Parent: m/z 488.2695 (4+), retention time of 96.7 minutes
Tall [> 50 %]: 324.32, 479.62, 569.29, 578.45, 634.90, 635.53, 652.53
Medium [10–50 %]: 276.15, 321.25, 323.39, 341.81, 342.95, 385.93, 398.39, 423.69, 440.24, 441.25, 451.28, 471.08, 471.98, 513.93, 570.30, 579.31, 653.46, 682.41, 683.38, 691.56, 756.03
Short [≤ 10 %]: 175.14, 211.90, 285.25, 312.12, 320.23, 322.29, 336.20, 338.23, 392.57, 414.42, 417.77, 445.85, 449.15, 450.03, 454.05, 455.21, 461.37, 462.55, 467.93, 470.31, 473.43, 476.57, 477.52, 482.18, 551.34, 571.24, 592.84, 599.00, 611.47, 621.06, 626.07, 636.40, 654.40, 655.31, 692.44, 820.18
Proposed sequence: [TMTpro]-RADHLEELLEQHR
ID confidence: 0.99
Not ruled out: nothing close
Modified residues: a TMTpro tag on the N-terminus | Elemental formula: C77[13C]7H137N25[15N]2O26 | Precursor mass error: +4.4 ppm | Matched intensity: 57% | Bond coverage: 9 of 12 | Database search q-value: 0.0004 | From protein: Centrosomal protein of 131 kDa (CEP131, Q9UPN4) | Location: 1064-1076 | Species: Homo sapiens | Residues the ladder does not order: A2-D3, H4-E6
Fragment matches:
mz,ion
175.14,y1
312.12,y2
324.32,b3++
341.81,y5++
385.93,b7+++
398.39,y6++
423.69,b8+++
440.24,y3
461.37,b1
513.93,b6++
551.34,y4-H2O
569.29,y4
570.30,y4 isotope
578.45,b7++
626.07,b8-H2O++
634.90,b8++
652.53,y10++
682.41,y5
683.38,y5 isotope
691.56,b9++
756.03,b10++
820.18,b11++

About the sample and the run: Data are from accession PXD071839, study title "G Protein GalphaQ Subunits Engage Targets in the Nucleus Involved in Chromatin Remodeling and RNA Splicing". The sample material stems from Homo sapiens. Experimental condition: strain: HEK293A; material: cells; extract: streptavidin pulldown of biotinylated proteins; multiplexed conditions: Galphaq(Q209L)-TurboID, Galphaq(wild type)-TurboID, TurboID-CaaX control. Digestion was done with trypsin. Instrument used: Orbitrap Fusion. Fragmentation used: CID. Expect fragment mass errors of up to 0.5 m/z.